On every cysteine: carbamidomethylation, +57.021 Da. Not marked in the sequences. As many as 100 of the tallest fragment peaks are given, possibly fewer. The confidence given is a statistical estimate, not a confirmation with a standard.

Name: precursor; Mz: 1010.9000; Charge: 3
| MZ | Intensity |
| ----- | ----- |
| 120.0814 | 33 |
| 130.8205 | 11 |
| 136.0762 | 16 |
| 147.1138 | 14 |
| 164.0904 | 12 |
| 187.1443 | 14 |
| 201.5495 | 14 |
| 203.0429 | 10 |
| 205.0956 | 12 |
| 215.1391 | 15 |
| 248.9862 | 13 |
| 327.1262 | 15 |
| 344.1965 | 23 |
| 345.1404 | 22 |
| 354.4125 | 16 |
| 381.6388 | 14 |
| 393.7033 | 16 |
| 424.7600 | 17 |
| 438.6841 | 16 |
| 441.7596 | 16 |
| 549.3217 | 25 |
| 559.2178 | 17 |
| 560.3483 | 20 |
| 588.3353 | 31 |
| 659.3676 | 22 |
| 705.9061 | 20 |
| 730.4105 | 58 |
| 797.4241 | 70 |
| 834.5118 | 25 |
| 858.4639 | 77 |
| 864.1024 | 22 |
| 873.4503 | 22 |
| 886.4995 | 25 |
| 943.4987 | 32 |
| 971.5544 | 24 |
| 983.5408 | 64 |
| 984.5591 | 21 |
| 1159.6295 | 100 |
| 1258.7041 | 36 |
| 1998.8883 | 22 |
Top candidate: LTFPPATALALVSTIQFVSTLQAAAQELK selected as M+1 (0.75); else LTFPPATALALVSTIQ[+0.9840]FVSTLQAAAQELK (0.15)
The extra dalton could be deamidation or an isotope peak.
Fragment matches (first sequence):
120.0814  imm. F
147.1138  y1+
187.1443  a2+
215.1391  b2+
344.1965  b3-H2O+
588.3353  y5+
659.3676  y6+
730.4105  y7+
858.4639  y8+
971.5544  y9+
983.5408  b10+
1159.6295  y11+
1258.7041  y12+

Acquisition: The biological material was derived from Homo sapiens. The sample was digested using trypsin. Peptides were fragmented with HCD.